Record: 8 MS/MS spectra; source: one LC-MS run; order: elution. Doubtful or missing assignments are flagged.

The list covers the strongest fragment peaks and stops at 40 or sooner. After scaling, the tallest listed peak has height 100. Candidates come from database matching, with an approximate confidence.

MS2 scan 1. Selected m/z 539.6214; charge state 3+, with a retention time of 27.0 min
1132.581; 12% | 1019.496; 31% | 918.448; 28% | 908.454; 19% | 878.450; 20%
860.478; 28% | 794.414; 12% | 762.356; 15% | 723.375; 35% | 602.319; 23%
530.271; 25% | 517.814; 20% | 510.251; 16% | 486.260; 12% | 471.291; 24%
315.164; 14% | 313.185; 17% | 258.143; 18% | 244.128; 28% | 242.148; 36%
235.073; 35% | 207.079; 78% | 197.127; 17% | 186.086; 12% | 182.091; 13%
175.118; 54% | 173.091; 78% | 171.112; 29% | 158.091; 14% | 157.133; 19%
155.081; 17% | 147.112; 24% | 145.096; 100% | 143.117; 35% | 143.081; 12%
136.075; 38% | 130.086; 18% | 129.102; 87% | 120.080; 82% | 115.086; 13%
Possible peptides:
1) TAAAVALTGVD(+57.02)KADEK, very weak, 35%
2) TAAAVALTGVDKAD(+57.02)EK, very weak, 30%
3) TAAAVALTGVDK(+57.02)ADEK, very weak, 10%
The peaks do not settle the modification site.
Interpreted peaks, assuming the first:
y1-H2O 129.102
y1-NH3 130.086
a2 145.096
y1 147.112
b2-H2O 155.081
b2 173.091
internal-AAV 242.148
b3 244.128
y2-H2O 258.143
internal-AAAV 313.185
b4 315.164
y9++ 510.251
y6 762.356
y8 918.448
y9 1019.496
y10 1132.581

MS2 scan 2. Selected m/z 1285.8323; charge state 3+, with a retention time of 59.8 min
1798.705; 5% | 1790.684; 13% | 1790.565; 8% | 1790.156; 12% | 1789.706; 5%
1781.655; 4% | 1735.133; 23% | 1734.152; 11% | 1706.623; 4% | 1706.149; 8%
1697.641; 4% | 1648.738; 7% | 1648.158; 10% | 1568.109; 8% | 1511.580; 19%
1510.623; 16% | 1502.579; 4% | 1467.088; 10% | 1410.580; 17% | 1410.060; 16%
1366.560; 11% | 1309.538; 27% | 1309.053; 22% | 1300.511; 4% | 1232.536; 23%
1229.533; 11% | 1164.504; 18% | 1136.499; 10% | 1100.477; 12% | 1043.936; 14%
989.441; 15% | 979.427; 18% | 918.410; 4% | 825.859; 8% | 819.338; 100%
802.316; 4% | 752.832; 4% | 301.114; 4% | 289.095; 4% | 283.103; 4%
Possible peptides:
1) VC(+57.02)QGDC(+57.02)DSNSDC(+57.02)EGALEC(+57.02)FFRDGGEAVPGC(+57.02)SGGER via the M+1 peak, strong, 90%
2) VC(+57.02)Q(+0.98)GDC(+57.02)DSNSDC(+57.02)EGALEC(+57.02)FFRDGGEAVPGC(+57.02)SGGER, very weak, 5%
Deamidation and a 13C precursor both add about 1 Da.
Molecular formula: C150H228N48O62S5
Explained intensity: 65%
Interpreted peaks, assuming the first:
internal-C(+57.02)Q 289.095
internal-QGD 301.114
y8-NH3 802.316
y8 819.338
y16++ 825.859
y9 918.410
y18++ 979.427
y10 989.441
y19++ 1043.936
y20++ 1100.477
y22++ 1164.504
y13 1232.536
y24-NH3++ 1300.511
y24++ 1309.053
y25++ 1366.560
y26++ 1410.060
y27++ 1467.088
y28++ 1510.623
y29++ 1568.109
y30++ 1648.158
y32++ 1734.152
y33-NH3++ 1789.706

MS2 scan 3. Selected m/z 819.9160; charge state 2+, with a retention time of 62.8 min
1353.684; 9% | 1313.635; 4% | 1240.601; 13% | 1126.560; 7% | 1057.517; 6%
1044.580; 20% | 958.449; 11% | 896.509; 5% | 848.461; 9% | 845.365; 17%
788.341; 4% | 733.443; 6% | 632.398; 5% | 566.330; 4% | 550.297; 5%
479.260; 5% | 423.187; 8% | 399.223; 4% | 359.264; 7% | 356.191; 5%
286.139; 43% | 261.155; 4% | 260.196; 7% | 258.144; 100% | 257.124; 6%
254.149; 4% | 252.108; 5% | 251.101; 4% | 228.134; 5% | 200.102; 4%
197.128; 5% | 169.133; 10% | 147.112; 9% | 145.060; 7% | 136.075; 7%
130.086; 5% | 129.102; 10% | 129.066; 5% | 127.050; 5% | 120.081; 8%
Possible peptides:
1) (+57.02)-DLLNDDYTSSVVLK, weak, 50%
2) D(+57.02)LLNDDYTSSVVLK, very weak, 20%
The peaks do not settle the modification site.
Interpreted peaks, assuming the first:
y1-H2O 129.102
y1-NH3 130.086
imm(Y) 136.075
a1 145.060
y1 147.112
internal-LN 228.134
a2 258.144
y2 260.196
b2 286.139
y3 359.264
b3 399.223
y6 632.398
y7 733.443
y8 896.509
y10 1126.560
y11 1240.601
y12 1353.684

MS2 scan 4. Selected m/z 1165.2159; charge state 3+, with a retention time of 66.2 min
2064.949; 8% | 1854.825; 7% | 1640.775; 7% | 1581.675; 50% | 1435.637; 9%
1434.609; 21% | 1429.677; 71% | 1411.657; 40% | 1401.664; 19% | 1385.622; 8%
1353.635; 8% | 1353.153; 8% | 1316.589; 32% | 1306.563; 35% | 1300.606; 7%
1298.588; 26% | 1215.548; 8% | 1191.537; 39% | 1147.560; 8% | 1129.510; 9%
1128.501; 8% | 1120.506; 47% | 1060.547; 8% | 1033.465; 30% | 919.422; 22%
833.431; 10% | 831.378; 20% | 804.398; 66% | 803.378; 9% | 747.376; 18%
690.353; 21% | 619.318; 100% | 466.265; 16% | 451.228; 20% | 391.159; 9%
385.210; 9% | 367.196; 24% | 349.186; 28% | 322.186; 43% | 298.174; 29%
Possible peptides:
1) SYAVLC(+57.02)HPEASTIPISSVFQDASNDGGAPAEFR, moderate, 75%
Interpreted peaks:
internal-PIS 298.174
y2 322.186
internal-PISS 385.210
internal-FQD 391.159
y3 451.228
y5 619.318
y6 690.353
y7 747.376
y8 804.398
b7 831.378
y9 919.422
y10 1033.465
y11 1120.506
b10 1128.501
b10 M+1 1129.510
y12 1191.537
b11 1215.548
b12-H2O 1298.588
y13 1306.563
b12 1316.589
b13-H2O 1411.657
b13 1429.677
y14 1434.609
y15 1581.675
y18 1854.825
y20 2064.949

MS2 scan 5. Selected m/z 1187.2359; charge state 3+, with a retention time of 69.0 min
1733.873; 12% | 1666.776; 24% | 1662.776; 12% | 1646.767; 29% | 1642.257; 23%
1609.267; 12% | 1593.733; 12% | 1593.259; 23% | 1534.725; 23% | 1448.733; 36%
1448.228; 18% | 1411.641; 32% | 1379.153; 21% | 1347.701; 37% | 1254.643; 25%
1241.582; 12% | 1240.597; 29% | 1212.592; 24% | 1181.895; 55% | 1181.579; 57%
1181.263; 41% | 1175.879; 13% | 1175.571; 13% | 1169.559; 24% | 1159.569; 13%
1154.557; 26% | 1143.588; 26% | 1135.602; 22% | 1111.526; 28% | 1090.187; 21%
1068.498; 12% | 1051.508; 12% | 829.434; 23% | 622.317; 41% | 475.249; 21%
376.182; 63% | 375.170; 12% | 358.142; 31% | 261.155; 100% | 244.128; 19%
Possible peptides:
1) QVM(+15.99)C(+57.02)ESDSVTHLYTLVVRPDN(+0.98)TFEVFVDNK, moderate, 70%
2) QVM(+15.99)C(+57.02)ESDSVTHLYTLVVRPDNTFEVFVDNK via the M+1 peak, very weak, 20%
Deamidation and a 13C precursor both add about 1 Da.
From protein: Calreticulin (PHATRDRAFT_41172, B7GDH4)
Residues: 167-196
Interpreted peaks, assuming the first:
y2-NH3 244.128
y2 261.155
b3-NH3 358.142
b3 375.170
y3 376.182
y4 475.249
y5 622.317
y28+++ 1111.526
y19++ 1135.602
y21++ 1254.643
y23++ 1347.701
b24-NH3++ 1411.641
y25++ 1448.733
b26-NH3++ 1534.725
y27++ 1593.259
y28++ 1666.776

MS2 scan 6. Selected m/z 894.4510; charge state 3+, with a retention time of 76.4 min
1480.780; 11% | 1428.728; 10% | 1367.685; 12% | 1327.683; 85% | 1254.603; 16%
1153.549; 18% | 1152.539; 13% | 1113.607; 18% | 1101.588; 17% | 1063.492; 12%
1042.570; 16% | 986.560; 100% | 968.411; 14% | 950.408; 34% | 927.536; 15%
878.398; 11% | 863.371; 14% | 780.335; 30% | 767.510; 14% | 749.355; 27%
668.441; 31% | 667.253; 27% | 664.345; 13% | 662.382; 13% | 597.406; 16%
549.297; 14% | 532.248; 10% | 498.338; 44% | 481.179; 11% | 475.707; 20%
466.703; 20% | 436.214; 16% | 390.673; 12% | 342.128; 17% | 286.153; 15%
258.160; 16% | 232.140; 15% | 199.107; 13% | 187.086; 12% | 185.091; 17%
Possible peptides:
1) VWNADNIQC(+57.02)VILTFKEPFGTDGR via the M+1 peak, strong, 85%
Molecular formula: C120H182N32O36S
Explained intensity: 17%
From protein: glucose-6-phosphate dehydrogenase (NADP(+)) (PTTT1_LOCUS6540, A0A8J9SF51)
Residues: 233-255
Interpreted peaks:
y2 232.140
a2 258.160
b2 286.153
y7 749.355
y8 878.398
y10 1153.549
y11 1254.603
y12 1367.685
y13 1480.780

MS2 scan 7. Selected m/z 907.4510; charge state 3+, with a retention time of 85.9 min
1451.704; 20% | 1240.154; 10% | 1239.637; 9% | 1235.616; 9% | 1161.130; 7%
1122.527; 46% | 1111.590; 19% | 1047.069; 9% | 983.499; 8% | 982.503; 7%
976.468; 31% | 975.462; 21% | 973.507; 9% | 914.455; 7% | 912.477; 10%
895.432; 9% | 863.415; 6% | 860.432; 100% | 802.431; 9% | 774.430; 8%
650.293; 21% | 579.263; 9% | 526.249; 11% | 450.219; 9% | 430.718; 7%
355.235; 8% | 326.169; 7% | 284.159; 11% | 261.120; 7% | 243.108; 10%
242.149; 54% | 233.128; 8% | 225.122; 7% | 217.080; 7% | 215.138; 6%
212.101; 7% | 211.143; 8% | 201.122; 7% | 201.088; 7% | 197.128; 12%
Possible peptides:
1) LQISSPVEEATLSEIFDPLAEDTSK via the M+1 peak, strong, 90%
Molecular formula: C119H191N27O45
Explained intensity: 74%
From protein: Uncharacterized protein (PTTT1_LOCUS48262, A0A8J9SI53)
Residues: 14-38
Interpreted peaks:
internal-PV 197.128
internal-EA 201.088
internal-IS 201.122
internal-PL 211.143
internal-TL 215.138
internal-SE 217.080
b2-NH3 225.122
b2 242.149
internal-SPV 284.159
internal-PVE 326.169
b3 355.235
y8++ 430.718
y4 450.219
internal-PVEEA 526.249
y5 579.263
y6 650.293
y8 860.432
y9 975.462
y9 M+1 976.468
b9 983.499
y10 1122.527
y11 1235.616
y13 1451.704

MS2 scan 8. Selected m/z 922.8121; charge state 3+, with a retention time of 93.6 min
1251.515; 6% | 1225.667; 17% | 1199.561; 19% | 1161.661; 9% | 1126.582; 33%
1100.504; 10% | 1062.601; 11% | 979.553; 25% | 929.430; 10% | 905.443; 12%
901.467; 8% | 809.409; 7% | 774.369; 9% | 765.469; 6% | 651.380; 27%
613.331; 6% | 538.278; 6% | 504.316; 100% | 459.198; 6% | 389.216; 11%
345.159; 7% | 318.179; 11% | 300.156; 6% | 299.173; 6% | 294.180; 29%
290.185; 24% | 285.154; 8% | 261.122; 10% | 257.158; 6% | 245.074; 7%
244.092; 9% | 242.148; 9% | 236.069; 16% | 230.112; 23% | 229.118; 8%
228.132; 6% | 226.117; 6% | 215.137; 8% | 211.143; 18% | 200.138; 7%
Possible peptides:
1) ALC(+57.02)GGWGNLGGGVTQLVM(+15.99)GSALFPLFK, strong, 90%
Molecular formula: C126H196N32O34S2
Explained intensity: 69%
From protein: Nitrate/nitrite transporter (PTTT1_LOCUS48196, A0A8J9X9F9)
Residues: 161-187
Termini: one end was not made by the enzyme
Interpreted peaks:
internal-NL-CO 200.138
internal-PL 211.143
internal-NL 228.132
internal-TQ 230.112
internal-QL 242.148
internal-GNL 285.154
y2 294.180
b3 345.159
b5 459.198
y4 504.316
y11++ 613.331
y5 651.380
precursor-CH4SO+++ 901.467
b9 929.430
y9 979.553
y10-CH4SO 1062.601
b12 1100.504
y10 1126.582
y11-CH4SO 1161.661
b13 1199.561
y11 1225.667

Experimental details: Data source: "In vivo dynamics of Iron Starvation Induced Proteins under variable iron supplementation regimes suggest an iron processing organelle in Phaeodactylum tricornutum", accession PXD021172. Organism of origin: Phaeodactylum tricornutum. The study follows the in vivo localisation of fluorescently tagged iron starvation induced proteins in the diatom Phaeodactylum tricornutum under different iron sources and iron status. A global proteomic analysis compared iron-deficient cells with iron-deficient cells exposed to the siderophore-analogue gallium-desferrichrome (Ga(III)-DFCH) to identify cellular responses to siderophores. Conditions of this sample: material: cells. Digestion of the proteins employed trypsin. The mass spectrometer used for acquisition was Q Exactive Plus.